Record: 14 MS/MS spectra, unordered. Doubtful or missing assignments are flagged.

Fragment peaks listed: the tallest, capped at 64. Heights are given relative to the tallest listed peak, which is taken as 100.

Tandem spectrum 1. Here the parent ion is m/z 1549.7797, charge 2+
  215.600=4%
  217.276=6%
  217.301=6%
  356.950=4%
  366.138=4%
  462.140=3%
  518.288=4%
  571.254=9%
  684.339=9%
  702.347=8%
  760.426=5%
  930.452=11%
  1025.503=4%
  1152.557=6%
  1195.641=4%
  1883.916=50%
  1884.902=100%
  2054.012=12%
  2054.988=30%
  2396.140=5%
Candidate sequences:
1. SPATMTILDIGIPTGFTVEYNDLEELTR selected as M+2 (90%)
Elemental formula: C137H218N32O47S
Marked peaks: 518.288 (y(4)), 760.426 (y(6)), 1152.557 (y(9)), 1883.916 (y(16)), 2054.012 (y(18)), 702.347 (b(7)), 930.452 (b(9)), 571.254 (b(6)-H2O), 684.339 (b(7)-H2O), 1195.641 (b(12)-H2O)

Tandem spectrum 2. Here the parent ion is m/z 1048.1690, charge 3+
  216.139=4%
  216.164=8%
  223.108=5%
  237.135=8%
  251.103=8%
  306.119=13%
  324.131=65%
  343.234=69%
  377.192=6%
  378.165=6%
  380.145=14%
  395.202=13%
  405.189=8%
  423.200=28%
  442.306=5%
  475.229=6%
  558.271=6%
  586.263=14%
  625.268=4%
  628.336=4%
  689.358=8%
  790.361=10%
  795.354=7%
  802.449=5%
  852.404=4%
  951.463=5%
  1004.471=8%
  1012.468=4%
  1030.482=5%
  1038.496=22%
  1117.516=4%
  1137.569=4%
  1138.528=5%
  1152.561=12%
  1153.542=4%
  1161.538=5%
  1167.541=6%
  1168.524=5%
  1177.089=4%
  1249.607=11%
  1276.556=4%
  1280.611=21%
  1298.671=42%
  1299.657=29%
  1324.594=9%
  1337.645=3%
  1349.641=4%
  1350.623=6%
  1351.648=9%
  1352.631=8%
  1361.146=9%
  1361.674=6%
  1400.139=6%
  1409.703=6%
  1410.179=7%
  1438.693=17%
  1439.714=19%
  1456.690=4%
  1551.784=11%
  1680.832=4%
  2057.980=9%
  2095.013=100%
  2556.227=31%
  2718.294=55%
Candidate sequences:
1. EGHVYGFGLSNYHQLGTQSTNTC[Carbamidomethyl]FVPVK selected as M+2 (99%)
Elemental formula: C140H206N38O43S
Marked peaks: 343.234 (y(3)), 442.306 (y(4)), 1152.561 (y(10)), 1280.611 (y(11)), 1438.693 (y(13)), 1551.784 (y(14)), 1249.607 (y(22)²⁺), 2718.294 (y(24)), 324.131 (b(3)), 423.200 (b(4)), 586.263 (b(5)), 790.361 (b(7)), 1161.538 (b(11)), 1324.594 (b(12)), 795.354 (b(14)²⁺), 1038.496 (b(19)²⁺), 1276.556 (b(23)²⁺), 1167.541 (y(21)-NH3²⁺), 1350.623 (y(24)-H2O²⁺), 306.119 (b(3)-H2O), 405.189 (b(4)-H2O), 625.268 (b(6)-H2O), 2057.980 (b(19)-H2O), 395.202 (a(4)), 558.271 (a(5)), 237.135 (int HV)

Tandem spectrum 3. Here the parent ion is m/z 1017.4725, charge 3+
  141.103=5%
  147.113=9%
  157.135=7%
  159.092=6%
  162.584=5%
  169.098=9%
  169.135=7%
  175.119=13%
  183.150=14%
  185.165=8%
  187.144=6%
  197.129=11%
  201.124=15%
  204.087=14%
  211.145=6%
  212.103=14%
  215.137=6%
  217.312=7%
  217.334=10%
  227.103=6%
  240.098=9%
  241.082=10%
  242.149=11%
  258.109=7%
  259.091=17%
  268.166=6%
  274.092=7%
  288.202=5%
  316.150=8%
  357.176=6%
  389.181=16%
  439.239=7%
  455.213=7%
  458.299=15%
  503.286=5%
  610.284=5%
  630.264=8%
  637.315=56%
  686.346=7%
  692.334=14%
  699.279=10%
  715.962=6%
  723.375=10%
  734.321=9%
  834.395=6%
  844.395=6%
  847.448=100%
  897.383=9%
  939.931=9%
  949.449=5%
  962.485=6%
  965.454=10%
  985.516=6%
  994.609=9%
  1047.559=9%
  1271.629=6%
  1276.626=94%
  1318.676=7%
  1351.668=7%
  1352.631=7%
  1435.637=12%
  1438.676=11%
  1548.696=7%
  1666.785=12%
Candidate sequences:
1. EEEEITVDVQPNPMSGSC[Carbamidomethyl]SLPIPMFSR selected as M+1 (80%)
2. EEEEITVDVQPN[Deamidated]PMSGSC[Carbamidomethyl]SLPIPMFSR (10%)
Marked peaks for the first candidate: 175.119 (y(1)), 637.315 (y(5)), 847.448 (y(7)), 1047.559 (y(9)), 1351.668 (y(12)), 1438.676 (y(13)), 1666.785 (y(15)), 259.091 (b(2)), 630.264 (b(5)), 1276.626 (y(11)-H2O), 241.082 (b(2)-H2O), 183.150 (int LP-CO), 187.144 (int IT-CO), 197.129 (int IT-H2O), 201.124 (int TV), 211.145 (int LP), 212.103 (int PN), 215.137 (int IT), 316.150 (int TVD), 439.239 (int PIPM)

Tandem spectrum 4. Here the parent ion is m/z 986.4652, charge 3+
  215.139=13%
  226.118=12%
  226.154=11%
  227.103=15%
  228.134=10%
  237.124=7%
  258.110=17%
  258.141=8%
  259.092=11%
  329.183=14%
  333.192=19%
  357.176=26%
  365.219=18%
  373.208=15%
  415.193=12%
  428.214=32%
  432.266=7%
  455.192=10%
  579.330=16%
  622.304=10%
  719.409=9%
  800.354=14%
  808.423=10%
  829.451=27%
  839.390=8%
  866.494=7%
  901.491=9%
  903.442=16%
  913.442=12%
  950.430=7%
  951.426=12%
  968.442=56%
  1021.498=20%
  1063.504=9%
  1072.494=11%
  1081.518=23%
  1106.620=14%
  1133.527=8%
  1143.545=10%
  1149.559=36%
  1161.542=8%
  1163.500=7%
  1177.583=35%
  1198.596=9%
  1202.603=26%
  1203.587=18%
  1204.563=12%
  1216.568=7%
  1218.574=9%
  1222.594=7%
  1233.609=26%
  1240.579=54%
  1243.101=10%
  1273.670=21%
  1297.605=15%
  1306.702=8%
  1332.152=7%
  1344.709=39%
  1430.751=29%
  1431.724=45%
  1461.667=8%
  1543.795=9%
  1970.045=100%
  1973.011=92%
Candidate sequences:
1. QYYIAAEEIIWDYGPTEINQYTM[Oxidation]K selected as M+2 (90%)
Elemental formula: C136H195N29O43S
Marked peaks: 800.354 (y(6)), 913.442 (y(7)), 1143.545 (y(9)), 1240.579 (y(10)), 1297.605 (y(11)), 455.192 (b(3)), 839.390 (b(7)), 968.442 (b(8)), 1081.518 (b(9)), 1233.609 (y(11)-CH4SO), 950.430 (b(8)-H2O), 1063.504 (b(9)-H2O), 1177.583 (b(10)-NH3), 357.176 (int EIN), 951.426 (b(8)-H2O M+1)

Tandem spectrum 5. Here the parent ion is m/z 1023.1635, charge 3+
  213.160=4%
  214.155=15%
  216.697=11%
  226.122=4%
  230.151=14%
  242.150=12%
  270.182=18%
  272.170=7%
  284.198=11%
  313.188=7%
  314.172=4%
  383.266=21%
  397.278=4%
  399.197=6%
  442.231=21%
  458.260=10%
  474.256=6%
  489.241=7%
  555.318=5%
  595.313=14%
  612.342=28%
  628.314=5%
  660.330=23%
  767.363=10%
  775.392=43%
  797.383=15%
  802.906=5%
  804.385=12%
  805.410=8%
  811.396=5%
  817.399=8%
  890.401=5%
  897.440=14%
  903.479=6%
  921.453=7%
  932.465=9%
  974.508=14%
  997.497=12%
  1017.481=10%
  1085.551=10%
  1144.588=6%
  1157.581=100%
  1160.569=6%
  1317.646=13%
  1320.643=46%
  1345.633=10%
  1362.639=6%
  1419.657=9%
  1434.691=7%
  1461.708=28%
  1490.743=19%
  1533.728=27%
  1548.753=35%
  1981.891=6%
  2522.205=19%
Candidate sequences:
1. TKLDSPTNLDFSDVSTNSFTVHWMAPR selected as M+1 (99%)
Elemental formula: C135H204N36O44S
Marked peaks: 272.170 (y(2)), 474.256 (y(4)), 660.330 (y(5)), 797.383 (y(6)), 399.197 (y(6)²⁺), 997.497 (y(8)), 1144.588 (y(9)), 1345.633 (y(11)), 1981.891 (y(17)), 2522.205 (y(22)), 230.151 (b(2)), 458.260 (b(4)), 1085.551 (b(10)), 1434.691 (b(13)), 1533.728 (b(14)), 767.363 (b(14)²⁺), 1362.639 (b(24)²⁺)

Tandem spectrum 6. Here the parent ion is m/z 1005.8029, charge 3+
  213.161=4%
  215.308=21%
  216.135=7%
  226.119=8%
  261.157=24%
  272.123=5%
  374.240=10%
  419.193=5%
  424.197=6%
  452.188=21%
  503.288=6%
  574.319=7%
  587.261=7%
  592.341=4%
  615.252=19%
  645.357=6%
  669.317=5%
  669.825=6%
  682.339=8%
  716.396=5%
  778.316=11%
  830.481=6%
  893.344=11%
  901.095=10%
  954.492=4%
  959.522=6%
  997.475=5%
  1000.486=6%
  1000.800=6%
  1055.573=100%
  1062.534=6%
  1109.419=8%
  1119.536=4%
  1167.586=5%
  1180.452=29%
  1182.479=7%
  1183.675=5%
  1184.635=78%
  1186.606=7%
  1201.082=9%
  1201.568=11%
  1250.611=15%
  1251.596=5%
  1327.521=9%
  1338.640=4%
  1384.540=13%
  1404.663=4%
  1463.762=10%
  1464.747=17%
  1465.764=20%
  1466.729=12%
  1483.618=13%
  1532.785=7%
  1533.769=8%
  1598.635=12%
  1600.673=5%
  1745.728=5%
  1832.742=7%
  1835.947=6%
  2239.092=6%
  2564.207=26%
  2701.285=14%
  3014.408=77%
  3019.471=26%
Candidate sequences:
1. DAQHYYN[Deamidated]SEAFGVDFSKPEIAAAEINK (95%)
Elemental formula: C135H195N33O46
Marked peaks: 261.157 (y(2)), 374.240 (y(3)), 503.288 (y(4)), 574.319 (y(5)), 645.357 (y(6)), 716.396 (y(7)), 1055.573 (y(10)), 1183.675 (y(11)), 592.341 (y(11)²⁺), 1532.785 (y(14)), 1835.947 (y(17)), 1119.536 (y(21)²⁺), 1201.082 (y(22)²⁺), 2564.207 (y(23)), 2701.285 (y(24)), 901.095 (y(24)³⁺), 452.188 (b(4)), 615.252 (b(5)), 778.316 (b(6)), 893.344 (b(7)), 1109.419 (b(9)), 1180.452 (b(10)), 1327.521 (b(11)), 1384.540 (b(12)), 1483.618 (b(13)), 1598.635 (b(14)), 1745.728 (b(15)), 1832.742 (b(16)), 424.197 (a(4)), 587.261 (a(5)), 216.135 (int SK), 272.123 (int GVD), 419.193 (int FGVD)

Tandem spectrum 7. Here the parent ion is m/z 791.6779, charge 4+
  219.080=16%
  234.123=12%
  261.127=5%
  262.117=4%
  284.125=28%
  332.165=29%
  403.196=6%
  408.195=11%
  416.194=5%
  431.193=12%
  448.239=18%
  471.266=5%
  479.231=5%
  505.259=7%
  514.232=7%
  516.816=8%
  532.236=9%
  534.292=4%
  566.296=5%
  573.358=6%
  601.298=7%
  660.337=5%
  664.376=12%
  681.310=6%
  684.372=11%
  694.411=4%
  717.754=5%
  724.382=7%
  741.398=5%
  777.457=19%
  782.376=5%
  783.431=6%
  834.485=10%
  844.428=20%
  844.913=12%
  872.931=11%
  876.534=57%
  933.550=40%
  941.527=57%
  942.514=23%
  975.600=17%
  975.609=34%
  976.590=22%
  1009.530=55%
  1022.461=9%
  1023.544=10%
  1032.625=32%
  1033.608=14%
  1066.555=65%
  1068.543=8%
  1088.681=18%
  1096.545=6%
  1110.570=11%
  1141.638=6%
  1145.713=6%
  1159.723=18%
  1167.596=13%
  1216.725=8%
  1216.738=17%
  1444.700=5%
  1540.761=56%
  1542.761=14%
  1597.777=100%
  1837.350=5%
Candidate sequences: unknown

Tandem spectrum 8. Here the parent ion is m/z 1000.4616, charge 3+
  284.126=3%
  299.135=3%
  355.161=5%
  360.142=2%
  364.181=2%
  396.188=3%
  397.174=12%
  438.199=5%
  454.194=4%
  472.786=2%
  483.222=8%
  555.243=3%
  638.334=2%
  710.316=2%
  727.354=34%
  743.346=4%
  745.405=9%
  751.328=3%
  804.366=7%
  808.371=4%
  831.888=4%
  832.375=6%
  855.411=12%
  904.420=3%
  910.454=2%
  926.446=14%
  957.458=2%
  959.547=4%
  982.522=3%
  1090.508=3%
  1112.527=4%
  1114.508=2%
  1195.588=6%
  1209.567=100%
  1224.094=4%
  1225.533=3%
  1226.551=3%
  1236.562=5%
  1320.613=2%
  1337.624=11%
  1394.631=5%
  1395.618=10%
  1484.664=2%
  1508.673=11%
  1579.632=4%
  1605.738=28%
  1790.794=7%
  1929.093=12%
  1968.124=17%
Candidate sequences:
1. GAP[Oxidation]GPP[Oxidation]GPSGPQGFTGPP[Oxidation]GEPGEAGAPGPM[Oxidation]GPR (25%)
2. GAP[Oxidation]GPPGPSGP[Oxidation]QGFTGPP[Oxidation]GEPGEAGAP[Oxidation]GPMGPR (10%)
Marked peaks for the first candidate: 727.354 (y(7)), 364.181 (y(7)²⁺), 855.411 (y(9)), 926.446 (y(10)), 1112.527 (y(12)), 1209.567 (y(13)), 1395.618 (y(15)), 1508.673 (y(16)), 1605.738 (y(17)), 831.888 (y(18)²⁺), 299.135 (b(4)), 396.188 (b(5)), 904.420 (b(11)), 1236.562 (b(14)), 1337.624 (b(15)), 1394.631 (b(16)), 1790.794 (b(20)), 710.316 (y(7)-NH3), 1320.613 (y(14)-H2O), 284.126 (int GEP), 355.161 (int P[Oxidation]GPS), 397.174 (int PP[Oxidation]GE), 438.199 (int P[Oxidation]GPP[Oxidation]G), 454.194 (int P[Oxidation]GEPG), 483.222 (int PGEAGA)

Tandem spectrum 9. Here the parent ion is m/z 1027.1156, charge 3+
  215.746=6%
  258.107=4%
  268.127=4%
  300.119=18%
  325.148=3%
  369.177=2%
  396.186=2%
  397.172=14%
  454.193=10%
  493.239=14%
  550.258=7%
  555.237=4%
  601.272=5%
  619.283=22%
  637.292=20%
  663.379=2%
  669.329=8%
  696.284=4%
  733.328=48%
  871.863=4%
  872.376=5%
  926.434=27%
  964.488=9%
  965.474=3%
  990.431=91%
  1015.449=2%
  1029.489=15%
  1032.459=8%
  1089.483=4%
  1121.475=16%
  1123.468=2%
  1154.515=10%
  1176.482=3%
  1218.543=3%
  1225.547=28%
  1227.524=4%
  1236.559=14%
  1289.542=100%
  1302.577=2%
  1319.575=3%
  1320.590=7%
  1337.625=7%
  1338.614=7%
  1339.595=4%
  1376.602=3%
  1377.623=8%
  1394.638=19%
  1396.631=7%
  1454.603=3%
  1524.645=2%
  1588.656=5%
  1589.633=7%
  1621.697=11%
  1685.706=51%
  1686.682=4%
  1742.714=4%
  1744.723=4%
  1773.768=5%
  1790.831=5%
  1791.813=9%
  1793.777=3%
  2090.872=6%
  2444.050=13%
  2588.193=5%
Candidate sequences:
1. GPP[Oxidation]GPAGSPGP[Oxidation]QGFTGPP[Oxidation]GEP[Oxidation]GEP[Oxidation]GSPGP[Oxidation]M[Oxidation]GSR (25%)
2. GP[Oxidation]PGPAGSPGP[Oxidation]QGFTGPP[Oxidation]GEP[Oxidation]GEP[Oxidation]GSP[Oxidation]GPM[Oxidation]GSR (25%)
3. GP[Oxidation]PGPAGSP[Oxidation]GPQGFTGPP[Oxidation]GEP[Oxidation]GEP[Oxidation]GSPGP[Oxidation]M[Oxidation]GSR (10%)
4. GP[Oxidation]PGPAGSPGP[Oxidation]QGFTGPP[Oxidation]GEP[Oxidation]GEP[Oxidation]GSP[Oxidation]GP[Oxidation]MGSR (5%)
Marked peaks for the first candidate: 733.328 (y(7)), 990.431 (y(10)), 1176.482 (y(12)), 1289.542 (y(13)), 1588.656 (y(16)), 1685.706 (y(17)), 1742.714 (y(18)), 871.863 (y(18)²⁺), 268.127 (b(3)), 325.148 (b(4)), 493.239 (b(6)), 550.258 (b(7)), 637.292 (b(8)), 1032.459 (b(12)), 1089.483 (b(13)), 1236.559 (b(14)), 1337.625 (b(15)), 1394.638 (b(16)), 1790.831 (b(20)), 2444.050 (b(27)), 669.329 (y(7)-CH4SO), 926.434 (y(10)-CH4SO), 1225.547 (y(13)-CH4SO), 1524.645 (y(16)-CH4SO), 1621.697 (y(17)-CH4SO), 1454.603 (y(31)-NH3²⁺), 619.283 (b(8)-H2O), 1015.449 (b(12)-NH3), 1218.543 (b(14)-H2O), 1320.590 (b(15)-NH3), 1376.602 (b(16)-H2O), 1377.623 (b(16)-NH3), 1773.768 (b(20)-NH3), 258.107 (int P[Oxidation]GS), 300.119 (int P[Oxidation]GE), 369.177 (int TGPP[Oxidation]), 396.186 (int PGP[Oxidation]Q), 397.172 (int PP[Oxidation]GE)

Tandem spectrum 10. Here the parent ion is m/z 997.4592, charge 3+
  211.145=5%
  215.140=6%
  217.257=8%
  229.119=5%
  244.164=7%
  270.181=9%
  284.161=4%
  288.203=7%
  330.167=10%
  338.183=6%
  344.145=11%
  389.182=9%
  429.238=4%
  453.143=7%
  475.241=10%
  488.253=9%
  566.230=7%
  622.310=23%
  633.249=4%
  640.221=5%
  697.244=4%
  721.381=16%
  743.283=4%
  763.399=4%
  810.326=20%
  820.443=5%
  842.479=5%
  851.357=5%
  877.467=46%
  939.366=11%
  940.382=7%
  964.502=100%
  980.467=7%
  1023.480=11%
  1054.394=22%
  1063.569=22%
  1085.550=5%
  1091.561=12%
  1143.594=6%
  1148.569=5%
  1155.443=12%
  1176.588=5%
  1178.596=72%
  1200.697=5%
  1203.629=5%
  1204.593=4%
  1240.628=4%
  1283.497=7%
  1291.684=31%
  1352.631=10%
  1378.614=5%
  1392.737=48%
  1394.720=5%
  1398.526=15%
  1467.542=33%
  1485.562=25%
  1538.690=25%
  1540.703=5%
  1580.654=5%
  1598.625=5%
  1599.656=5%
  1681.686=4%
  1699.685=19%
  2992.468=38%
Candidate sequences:
1. C[Pyro-carbamidomethyl]EVMHGIEDTQDSITLDVSGVVFHYR (70%)
Marked peaks: 338.183 (y(2)), 475.241 (y(3)), 622.310 (y(4)), 721.381 (y(5)), 820.443 (y(6)), 877.467 (y(7)), 964.502 (y(8)), 1063.569 (y(9)), 1178.596 (y(10)), 1291.684 (y(11)), 1392.737 (y(12)), 640.221 (b(5)), 697.244 (b(6)), 810.326 (b(7)), 939.366 (b(8)), 1054.394 (b(9)), 1155.443 (b(10)), 1283.497 (b(11)), 1398.526 (b(12)), 1485.562 (b(13)), 743.283 (b(13)²⁺), 1699.685 (b(15)), 633.249 (b(11)-H2O²⁺), 1467.542 (b(13)-H2O), 1681.686 (b(15)-H2O), 215.140 (int IT), 229.119 (int EV), 330.167 (int TLD)

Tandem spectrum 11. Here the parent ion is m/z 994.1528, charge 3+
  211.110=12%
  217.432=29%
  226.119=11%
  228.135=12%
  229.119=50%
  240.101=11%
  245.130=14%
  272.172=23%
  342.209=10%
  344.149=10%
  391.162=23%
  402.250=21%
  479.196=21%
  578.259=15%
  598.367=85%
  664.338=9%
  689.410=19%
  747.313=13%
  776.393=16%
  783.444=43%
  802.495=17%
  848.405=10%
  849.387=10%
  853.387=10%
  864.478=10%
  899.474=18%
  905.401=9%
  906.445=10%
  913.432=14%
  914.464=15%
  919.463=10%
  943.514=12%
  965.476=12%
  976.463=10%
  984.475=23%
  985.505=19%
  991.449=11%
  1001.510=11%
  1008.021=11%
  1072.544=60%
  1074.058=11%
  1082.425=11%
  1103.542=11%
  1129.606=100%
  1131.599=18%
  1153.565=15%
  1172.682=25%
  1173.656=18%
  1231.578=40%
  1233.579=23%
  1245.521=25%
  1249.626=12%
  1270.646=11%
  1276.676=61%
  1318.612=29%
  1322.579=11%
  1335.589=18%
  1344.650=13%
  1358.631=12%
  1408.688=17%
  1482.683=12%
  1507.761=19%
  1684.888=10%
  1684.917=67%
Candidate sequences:
1. C[Carbamidomethyl]TQDELAASAFLTVQLDDSMGGAPVQVR selected as M+1 (60%)
Marked peaks: 402.250 (y(3)), 598.367 (y(5)), 783.444 (y(8)), 1001.510 (y(10)), 1231.578 (y(12)), 1344.650 (y(13)), 984.475 (y(10)-NH3), 1072.544 (y(21)-H2O²⁺), 226.119 (int GAP)

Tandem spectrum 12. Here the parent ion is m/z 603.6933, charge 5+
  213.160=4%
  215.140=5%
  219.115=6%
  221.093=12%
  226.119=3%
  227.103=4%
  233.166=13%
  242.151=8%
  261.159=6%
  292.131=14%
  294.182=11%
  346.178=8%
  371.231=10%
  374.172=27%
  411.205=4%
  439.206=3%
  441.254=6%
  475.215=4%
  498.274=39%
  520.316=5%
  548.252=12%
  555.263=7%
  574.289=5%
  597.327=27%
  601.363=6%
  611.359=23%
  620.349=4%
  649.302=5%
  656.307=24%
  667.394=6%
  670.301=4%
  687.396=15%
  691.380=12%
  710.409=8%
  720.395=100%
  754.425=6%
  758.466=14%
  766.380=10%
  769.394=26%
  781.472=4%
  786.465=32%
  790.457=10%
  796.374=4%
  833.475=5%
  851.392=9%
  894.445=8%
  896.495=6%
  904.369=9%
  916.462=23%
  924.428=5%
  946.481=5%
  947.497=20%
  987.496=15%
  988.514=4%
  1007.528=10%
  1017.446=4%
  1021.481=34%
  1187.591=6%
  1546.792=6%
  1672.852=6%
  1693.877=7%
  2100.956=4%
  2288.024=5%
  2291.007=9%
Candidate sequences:
1. KIEPELQDDAEVHSHDSSTN[Deamidated]GLIGFFK (90%)
Elemental formula: C132H200N34O47
Marked peaks: 294.182 (y(2)), 441.254 (y(3)), 498.274 (y(4)), 611.359 (y(5)), 781.472 (y(7)), 896.495 (y(8)), 371.231 (b(3)), 597.327 (b(5)), 710.409 (b(6)), 796.374 (b(14)²⁺), 2291.007 (b(21)), 2288.024 (y(21)-NH3), 2100.956 (b(19)-H2O)

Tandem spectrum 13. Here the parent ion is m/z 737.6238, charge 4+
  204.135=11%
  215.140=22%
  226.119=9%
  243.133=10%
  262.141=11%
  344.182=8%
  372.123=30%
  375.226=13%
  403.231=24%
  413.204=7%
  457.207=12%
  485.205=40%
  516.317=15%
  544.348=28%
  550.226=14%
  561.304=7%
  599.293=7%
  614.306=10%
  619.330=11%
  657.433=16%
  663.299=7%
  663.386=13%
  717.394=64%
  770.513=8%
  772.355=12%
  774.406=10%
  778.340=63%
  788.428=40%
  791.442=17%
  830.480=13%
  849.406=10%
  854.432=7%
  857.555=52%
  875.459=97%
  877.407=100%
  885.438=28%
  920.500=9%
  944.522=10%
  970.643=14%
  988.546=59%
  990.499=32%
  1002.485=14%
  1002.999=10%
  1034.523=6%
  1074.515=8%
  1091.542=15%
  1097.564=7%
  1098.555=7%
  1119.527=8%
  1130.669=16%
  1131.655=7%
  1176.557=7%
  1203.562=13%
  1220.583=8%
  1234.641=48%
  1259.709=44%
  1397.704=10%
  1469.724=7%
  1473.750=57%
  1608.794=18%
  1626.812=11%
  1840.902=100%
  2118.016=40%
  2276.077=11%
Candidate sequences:
1. GK[Carbamidomethyl]AEAHFSLVHYAGTVDYNIVGWLDK (25%)
2. [Carbamidomethyl]-GKAEAHFSLVHYAGTVDYNIVGWLDK (5%)
Marked peaks for the first candidate: 262.141 (y(2)), 375.226 (y(3)), 561.304 (y(4)), 717.394 (y(6)), 830.480 (y(7)), 944.522 (y(8)), 1097.564 (b(10)), 1234.641 (b(11)), 1397.704 (b(12)), 1626.812 (b(15)), 1840.902 (b(17)), 614.306 (b(17)³⁺), 1002.485 (b(18)²⁺), 2118.016 (b(19)), 226.119 (b(2)-NH3), 1608.794 (b(15)-H2O), 854.432 (b(16)-H2O²⁺)

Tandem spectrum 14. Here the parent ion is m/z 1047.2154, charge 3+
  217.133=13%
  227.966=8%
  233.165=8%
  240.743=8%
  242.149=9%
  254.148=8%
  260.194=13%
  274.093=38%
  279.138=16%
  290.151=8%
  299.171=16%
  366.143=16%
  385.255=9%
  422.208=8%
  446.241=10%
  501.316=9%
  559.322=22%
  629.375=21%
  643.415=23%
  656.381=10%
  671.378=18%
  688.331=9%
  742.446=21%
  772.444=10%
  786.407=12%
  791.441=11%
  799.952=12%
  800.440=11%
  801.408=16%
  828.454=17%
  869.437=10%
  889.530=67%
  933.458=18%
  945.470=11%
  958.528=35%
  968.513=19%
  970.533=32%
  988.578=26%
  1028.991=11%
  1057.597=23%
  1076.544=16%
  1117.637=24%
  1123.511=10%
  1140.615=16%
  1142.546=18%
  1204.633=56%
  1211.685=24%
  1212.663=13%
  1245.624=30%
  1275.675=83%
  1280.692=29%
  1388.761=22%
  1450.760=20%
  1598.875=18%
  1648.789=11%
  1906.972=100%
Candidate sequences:
1. GLQFIQSTLPFPGSQEQYEVFIQNLVR selected as M+1 (90%)
Elemental formula: C145H220N36O42
Marked peaks: 501.316 (y(4)), 629.375 (y(5)), 742.446 (y(6)), 889.530 (y(7)), 988.578 (y(8)), 1117.637 (y(9)), 1280.692 (y(10)), 1906.972 (y(16)), 299.171 (b(3)), 446.241 (b(4)), 559.322 (b(5)), 945.470 (y(16)-NH3²⁺), 970.533 (b(9)-H2O)

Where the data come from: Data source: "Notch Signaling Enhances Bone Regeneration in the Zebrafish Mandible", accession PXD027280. The sample was sourced from Danio rerio. Proteolysis: trypsin. The measurements were made on Q Exactive HF. Multiply charged fragments may be listed at their singly charged m/z, since the data were charge-deconvoluted.